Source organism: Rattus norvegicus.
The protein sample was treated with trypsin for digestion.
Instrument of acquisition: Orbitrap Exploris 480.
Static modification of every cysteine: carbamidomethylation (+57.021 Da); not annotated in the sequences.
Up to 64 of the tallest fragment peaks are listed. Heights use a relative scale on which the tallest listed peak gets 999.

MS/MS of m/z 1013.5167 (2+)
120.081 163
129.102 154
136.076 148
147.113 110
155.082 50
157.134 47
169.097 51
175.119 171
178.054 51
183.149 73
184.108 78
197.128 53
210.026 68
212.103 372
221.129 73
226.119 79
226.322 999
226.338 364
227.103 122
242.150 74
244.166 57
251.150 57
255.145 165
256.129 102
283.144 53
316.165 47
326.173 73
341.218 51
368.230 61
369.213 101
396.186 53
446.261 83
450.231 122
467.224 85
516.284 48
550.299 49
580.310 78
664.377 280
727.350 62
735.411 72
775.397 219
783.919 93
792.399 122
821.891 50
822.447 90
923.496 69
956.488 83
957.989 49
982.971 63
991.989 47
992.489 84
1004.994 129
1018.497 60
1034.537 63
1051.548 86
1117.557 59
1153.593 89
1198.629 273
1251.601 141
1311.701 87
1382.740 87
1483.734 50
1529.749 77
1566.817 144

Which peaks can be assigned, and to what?
- y6, 664.377
- y11, 1198.629
- y15-NH3^2+, 775.397
- y2, 255.145
- imm F, 120.081
- y15, 1566.817
- prec-NH3^2+, 1004.994
- internal PSA, 256.129
- internal PSAI, 369.213
- y15^2+, 783.919
- y8, 822.447
- y12, 1311.701
- y13, 1382.740
- y10, 1051.548
- internal PNPSA, 467.224
- internal PNPSAI, 580.310
- a2, 221.129
- y7, 735.411
- y9, 923.496
- y10-NH3, 1034.537
- y3, 368.230
- internal PNPS, 396.186
- y5-NH3, 550.299
- internal PSAIF, 516.284

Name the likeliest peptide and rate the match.
FTPNPSAIFQTSAPQALHV (0.90)

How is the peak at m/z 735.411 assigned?
The ion y7 accounts for m/z 735.411: the last 7 residues (APQALHV), charge 1+.

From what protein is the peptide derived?
MAP6 domain containing 1 (Map6d1, A0ABK0L8G5), residues 173 to 191.